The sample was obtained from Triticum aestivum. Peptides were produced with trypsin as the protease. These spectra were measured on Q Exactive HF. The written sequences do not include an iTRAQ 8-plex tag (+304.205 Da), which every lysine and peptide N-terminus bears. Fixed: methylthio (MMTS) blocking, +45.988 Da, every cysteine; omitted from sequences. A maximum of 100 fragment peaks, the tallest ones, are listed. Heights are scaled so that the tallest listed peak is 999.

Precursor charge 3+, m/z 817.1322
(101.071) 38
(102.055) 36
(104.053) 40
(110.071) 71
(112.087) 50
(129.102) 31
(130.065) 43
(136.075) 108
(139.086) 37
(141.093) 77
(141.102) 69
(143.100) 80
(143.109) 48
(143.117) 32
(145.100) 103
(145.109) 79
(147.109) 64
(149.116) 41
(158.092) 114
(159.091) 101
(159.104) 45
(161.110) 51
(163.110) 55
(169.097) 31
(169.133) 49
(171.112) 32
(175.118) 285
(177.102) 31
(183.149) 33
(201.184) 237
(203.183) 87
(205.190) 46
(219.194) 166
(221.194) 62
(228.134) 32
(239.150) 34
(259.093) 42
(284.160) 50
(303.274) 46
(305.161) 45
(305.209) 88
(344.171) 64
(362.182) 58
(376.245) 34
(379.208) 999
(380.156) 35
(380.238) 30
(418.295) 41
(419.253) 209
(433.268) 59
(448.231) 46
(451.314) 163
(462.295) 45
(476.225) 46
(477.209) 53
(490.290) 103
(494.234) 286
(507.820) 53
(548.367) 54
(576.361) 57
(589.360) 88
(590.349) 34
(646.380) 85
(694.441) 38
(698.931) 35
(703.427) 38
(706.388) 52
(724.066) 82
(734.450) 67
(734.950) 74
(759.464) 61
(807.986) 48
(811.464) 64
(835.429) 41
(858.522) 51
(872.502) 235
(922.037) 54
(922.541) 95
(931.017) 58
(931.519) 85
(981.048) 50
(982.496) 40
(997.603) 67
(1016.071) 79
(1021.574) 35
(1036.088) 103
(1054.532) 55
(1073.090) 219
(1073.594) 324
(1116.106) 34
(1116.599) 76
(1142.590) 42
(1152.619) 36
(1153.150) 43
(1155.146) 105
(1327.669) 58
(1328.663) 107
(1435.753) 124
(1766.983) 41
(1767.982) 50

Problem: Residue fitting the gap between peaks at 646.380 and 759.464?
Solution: The match is leucine or isoleucine (L/I): gap 113.084, residue mass 113.084.

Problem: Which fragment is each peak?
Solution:
  175.118 y1 +R
  379.208 y3 +GF
  494.234 y4 +D
  706.388 y6 +VI
  835.429 y7 +E
  982.496 y8 +F
  1435.753 y13
  931.017 y17^2
  1016.071 y19^2 +AV
  419.253 b1 +N
  490.290 b2 +A
  589.360 b3 +V
  646.380 b4 +G
  759.464 b5 +L
  507.820 b7^2 +VR
  698.931 b11^2
  734.450 b12^2 +A
  807.986 b13^2 +F
  872.502 b14^2 +E
  922.037 b15^2 +V
  1036.088 b17^2 +ID
  158.092 y1-NH3
  305.161 y2-NH3
  362.182 y3-NH3
  476.225 y4-H2O
  477.209 y4-NH3
  997.603 b7-NH3
  462.295 a2
  811.464 p-NH3^3
  143.117 AV-CO internal
  171.112 AV internal
  228.134 AVG internal
  284.160 PVS internal
  102.055 imm E
  112.087 imm R-NH3
  305.209 cleaved tag
  734.950 b12^2+i
  922.541 b15^2+i
  931.519 y17^2+i

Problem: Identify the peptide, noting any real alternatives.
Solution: NAVGLVRPVSVAFEVIDGFR
Certainty: firm, 99%
Competing matches: none in contention